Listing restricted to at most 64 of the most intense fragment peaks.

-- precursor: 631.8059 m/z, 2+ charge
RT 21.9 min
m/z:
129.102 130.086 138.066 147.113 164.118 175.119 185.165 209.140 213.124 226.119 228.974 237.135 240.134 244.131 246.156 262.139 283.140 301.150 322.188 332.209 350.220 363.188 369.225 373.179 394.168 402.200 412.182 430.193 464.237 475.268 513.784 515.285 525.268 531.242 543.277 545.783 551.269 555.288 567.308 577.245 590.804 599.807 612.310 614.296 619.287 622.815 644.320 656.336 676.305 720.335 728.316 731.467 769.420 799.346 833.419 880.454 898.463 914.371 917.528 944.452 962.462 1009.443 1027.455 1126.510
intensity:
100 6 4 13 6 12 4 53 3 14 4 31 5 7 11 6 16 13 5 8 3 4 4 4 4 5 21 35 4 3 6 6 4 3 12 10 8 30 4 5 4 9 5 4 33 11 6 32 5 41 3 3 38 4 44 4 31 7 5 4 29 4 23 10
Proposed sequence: GDKEITPM[+15.9949]EAR
Confidence in the match: 99%
PTMs: oxidation on M8
Formula: C51H87N15O20S
Intensity explained: 52%
Residues the ladder does not order: G1-D2, P7-E9
Ion assignments:
175.119: y1
246.156: y2
283.140: b3-H2O
301.150: b3
402.200: a4
412.182: b4-H2O
430.193: b4
513.784: y9-CH4SO 2+
515.285: a5
525.268: b5-H2O
543.277: b5
545.783: y9 2+
555.288: y5-CH4SO
599.807: precursor-CH4SO 2+
619.287: y5
644.320: b6
656.336: y6-CH4SO
720.335: y6
769.420: y7-CH4SO
833.419: y7
898.463: y8-CH4SO
944.452: y8-H2O
962.462: y8

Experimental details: The sample: organism: Metallosphaera javensis; material: whole cells; treatment: none (host monoculture). Cleavage enzyme: trypsin. For these measurements the instrument was Orbitrap Exploris 480 and fragmentation was done by HCD.